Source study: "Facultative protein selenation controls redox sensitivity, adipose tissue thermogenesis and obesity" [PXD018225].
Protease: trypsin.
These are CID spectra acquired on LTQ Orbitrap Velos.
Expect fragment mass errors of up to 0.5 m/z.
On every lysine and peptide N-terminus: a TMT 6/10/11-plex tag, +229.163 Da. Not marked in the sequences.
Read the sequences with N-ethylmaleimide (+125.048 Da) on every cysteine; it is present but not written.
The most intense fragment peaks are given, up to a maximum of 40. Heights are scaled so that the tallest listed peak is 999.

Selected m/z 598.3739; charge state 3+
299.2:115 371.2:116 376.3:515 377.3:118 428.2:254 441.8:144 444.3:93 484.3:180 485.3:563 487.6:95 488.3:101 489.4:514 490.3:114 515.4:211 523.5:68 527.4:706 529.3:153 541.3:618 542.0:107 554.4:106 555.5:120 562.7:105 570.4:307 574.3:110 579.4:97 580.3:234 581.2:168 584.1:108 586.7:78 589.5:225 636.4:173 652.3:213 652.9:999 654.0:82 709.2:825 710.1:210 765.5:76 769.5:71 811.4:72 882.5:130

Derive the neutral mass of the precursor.
Multiplying (m/z − 1.00728) by 3 gives a neutral mass of 1792.100 Da.

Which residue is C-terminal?
Lysine (K)

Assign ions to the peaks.
y1 = 376.3, y1 iso1 = 377.3, a2 = 428.2, b6++ = 441.8, y2 = 489.4, y2 iso1 = 490.3, b7++ or a3 = 515.4, b8-H2O++ = 570.4, b8++ = 579.4, y3 = 636.4, b9++ = 652.9, b10++ or y10-H2O++ = 709.2, b5 = 769.5, b6 = 882.5

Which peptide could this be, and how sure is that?
EPSILLFQFIK (0.99)

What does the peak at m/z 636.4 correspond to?
The annotation at m/z 636.4 is y3, which stands for the last 3 residues (FIK), charge 1+.

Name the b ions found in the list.
b5, b6, b8 and b9.

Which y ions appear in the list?
y1, y2 and y3.